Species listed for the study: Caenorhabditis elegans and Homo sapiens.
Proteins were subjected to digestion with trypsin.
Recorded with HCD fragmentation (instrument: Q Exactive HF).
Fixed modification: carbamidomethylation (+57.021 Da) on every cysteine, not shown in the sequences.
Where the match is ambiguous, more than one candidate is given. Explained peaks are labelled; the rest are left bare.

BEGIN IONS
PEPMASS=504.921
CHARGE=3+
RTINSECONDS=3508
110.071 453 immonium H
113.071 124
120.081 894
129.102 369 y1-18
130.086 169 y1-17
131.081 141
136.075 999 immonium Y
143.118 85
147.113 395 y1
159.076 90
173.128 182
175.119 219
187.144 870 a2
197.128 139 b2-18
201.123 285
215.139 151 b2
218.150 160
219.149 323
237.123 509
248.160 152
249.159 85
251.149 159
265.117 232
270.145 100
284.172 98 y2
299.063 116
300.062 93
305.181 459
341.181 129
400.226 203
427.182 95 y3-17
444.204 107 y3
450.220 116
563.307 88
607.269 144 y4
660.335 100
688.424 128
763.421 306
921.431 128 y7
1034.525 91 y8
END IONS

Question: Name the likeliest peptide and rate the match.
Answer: TLTYLSQVYCHK - 99%

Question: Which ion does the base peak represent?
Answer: The peak at m/z 136.075 comes from immonium Y, that is, the immonium ion of tyrosine.